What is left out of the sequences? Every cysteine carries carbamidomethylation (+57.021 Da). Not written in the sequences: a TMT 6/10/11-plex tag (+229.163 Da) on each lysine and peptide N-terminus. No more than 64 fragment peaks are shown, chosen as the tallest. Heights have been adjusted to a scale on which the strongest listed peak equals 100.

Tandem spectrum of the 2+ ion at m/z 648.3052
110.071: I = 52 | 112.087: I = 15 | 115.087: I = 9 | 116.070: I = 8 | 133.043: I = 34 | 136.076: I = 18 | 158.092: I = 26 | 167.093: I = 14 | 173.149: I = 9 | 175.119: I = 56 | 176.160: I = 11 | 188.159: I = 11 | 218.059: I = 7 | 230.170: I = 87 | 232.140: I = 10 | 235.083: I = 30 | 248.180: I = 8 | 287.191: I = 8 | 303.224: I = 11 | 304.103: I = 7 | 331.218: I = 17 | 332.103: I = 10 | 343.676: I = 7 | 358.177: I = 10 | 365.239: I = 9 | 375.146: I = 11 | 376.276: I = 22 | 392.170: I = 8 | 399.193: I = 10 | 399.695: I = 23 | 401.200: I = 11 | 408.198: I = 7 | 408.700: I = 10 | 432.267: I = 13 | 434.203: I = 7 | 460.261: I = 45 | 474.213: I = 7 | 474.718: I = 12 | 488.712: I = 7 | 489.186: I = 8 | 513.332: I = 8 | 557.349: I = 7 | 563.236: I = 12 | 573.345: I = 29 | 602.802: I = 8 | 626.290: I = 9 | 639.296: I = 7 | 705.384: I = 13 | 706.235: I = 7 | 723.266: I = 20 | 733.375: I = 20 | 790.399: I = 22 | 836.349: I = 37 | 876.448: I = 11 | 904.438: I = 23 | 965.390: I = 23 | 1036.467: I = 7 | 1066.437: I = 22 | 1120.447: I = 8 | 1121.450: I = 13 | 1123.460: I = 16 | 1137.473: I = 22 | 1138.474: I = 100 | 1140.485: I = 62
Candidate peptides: {"TELCGNCGR": 0.99}
Modifications: only the fixed ones | Chemical formula: C47[13C]4H87N16[15N]O18S2 | Calculated mass: 1294.5961 Da | Mass error: -0.2 ppm | Intensity explained: 48% | Backbone bonds with an ion: 8 of 8 | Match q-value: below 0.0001 | Source protein: TRAF-type zinc finger domain-containing protein 1 (TRAFD1, O14545) | Position in protein: 113-121 | Protein's organism: Homo sapiens | Order not fixed by the main ion series: none
Ions assigned: y1 at 175.12, y2 at 232.14, y3 at 392.17, y5 at 563.24, y6 at 723.27, y7 at 836.35, y8 at 965.39, b1 at 331.22, b2 at 460.26, b3 at 573.35, b4 at 733.38, b5 at 790.40, b6 at 904.44, y1-17 at 158.09, y3-17 at 375.15, y4-17 at 489.19, y6-17 at 706.24, a1 at 303.22, a2 at 432.27, a4 at 705.38, a6 at 876.45, precursor-18^2+ at 639.30, internal CGN at 332.10, immonium R-17 at 112.09, immonium C(cam) at 133.04, intact tag at 230.17

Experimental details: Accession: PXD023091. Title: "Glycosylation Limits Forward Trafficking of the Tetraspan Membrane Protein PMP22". The material is from Homo sapiens. The study asks how N-glycosylation and ER quality control factors limit plasma membrane trafficking of PMP22 and its Charcot-Marie-Tooth disease variants. Myc-tagged wild type, glycosylation-deficient N41Q and unstable L16P PMP22 were expressed in HEK293 cells and co-immunoprecipitated with anti-myc beads; interacting proteins were quantified by TMT 6-plex against mock (untagged) controls. Sample conditions: strain: HEK293; material: cell lysate; treatment: anti-myc co-immunoprecipitation (PMP22 bait); extract: anti-myc immunoprecipitate; method: TMT 6-plex, MudPIT LC-MS/MS. For digestion, trypsin was used. MS/MS fragmentation: HCD.